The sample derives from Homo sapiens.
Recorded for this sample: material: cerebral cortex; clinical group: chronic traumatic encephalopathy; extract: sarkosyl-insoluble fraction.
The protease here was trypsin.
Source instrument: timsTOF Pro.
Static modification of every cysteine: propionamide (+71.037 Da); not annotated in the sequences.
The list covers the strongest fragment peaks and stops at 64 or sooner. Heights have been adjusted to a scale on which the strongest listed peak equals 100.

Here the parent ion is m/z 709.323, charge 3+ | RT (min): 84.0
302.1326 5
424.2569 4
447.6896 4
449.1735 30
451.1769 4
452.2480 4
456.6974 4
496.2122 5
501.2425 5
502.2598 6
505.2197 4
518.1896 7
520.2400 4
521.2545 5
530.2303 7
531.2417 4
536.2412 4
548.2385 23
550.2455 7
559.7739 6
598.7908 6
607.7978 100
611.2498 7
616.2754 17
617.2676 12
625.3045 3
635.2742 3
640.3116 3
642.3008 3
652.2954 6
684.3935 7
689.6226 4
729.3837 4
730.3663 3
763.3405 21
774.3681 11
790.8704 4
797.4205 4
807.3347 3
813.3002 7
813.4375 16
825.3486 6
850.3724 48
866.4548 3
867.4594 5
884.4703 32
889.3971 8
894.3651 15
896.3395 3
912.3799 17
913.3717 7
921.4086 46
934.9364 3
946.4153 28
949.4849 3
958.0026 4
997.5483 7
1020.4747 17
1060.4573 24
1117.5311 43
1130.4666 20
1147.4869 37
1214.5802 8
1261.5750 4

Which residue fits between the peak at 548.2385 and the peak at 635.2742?
Gap 87.0357: serine (S), residue mass 87.0320.

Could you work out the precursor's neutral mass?
2124.947 Da, the result of (m/z minus 1.00728) times 3.

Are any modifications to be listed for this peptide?
Yes, the peptide has oxidation on M4 and oxidation to kynurenine on W7.

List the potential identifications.
- DSVM(+15.99)VSW(+3.99)SPPVASFDYYR (confidence 90%)

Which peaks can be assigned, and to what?
m/z 302.1326: b3
m/z 449.1735: b4
m/z 452.2480: internal-PPVAS
m/z 501.2425: y3
m/z 520.2400: a5
m/z 530.2303: b5-H2O
m/z 548.2385: b5
m/z 598.7908: y10-H2O^2
m/z 607.7978: y10^2
m/z 616.2754: y4
m/z 617.2676: b6-H2O
m/z 635.2742: b6
m/z 642.3008: y11-H2O^2
m/z 763.3405: y5
m/z 807.3347: b7-H2O
m/z 825.3486: b7
m/z 850.3724: y6
m/z 894.3651: b8-H2O
m/z 912.3799: b8
m/z 921.4086: y7
m/z 1020.4747: y8
m/z 1117.5311: y9
m/z 1214.5802: y10

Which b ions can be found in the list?
b3, b4, b5, b6, b7 and b8.

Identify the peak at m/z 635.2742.
At m/z 635.2742 the ion is b6, which denotes the first 6 residues (DSVMVS), charge 1+.

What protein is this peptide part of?
Tenascin-R (TNR, Q92752), residues 878 to 895.

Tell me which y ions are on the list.
y3, y4, y5, y6, y7, y8, y9 and y10.